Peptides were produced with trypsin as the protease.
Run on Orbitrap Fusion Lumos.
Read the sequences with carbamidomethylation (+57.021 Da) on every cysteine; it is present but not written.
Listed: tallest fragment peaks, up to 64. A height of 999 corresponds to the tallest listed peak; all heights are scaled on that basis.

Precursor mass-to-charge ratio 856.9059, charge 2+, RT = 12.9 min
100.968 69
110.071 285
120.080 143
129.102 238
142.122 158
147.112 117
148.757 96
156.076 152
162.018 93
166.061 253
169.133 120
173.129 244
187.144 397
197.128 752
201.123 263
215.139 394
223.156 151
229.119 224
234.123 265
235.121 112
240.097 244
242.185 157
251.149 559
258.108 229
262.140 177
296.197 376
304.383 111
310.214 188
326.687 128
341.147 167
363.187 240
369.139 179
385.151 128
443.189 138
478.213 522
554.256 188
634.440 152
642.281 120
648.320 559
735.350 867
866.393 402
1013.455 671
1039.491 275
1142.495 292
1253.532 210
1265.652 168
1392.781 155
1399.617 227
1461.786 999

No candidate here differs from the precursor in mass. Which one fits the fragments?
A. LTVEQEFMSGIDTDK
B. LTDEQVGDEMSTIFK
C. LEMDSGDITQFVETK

Selected: A, LTVEQEFMSGIDTDK. How many b and y ions does each candidate match? 11 for A, 2 for B and 1 for C.

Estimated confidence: 0.99
Interpreted peaks: 735.350: y(7), 197.128: b(2)-H2O, 1013.455: y(9), 648.320: y(6), 478.213: y(4), 866.393: y(8), 187.144: a(2), 215.139: b(2), 296.197: b(3)-H2O, 1142.495: y(10), 201.123: internal-TV, 173.129: internal-TV-CO, 240.097: internal-EQ-H2O, 363.187: y(3), 129.102: y(1)-H2O, 258.108: internal-EQ, 1399.617: y(12), 229.119: internal-VE, 1253.532: y(11)-NH3, 262.140: y(2), 120.080: immonium F, 147.112: y(1)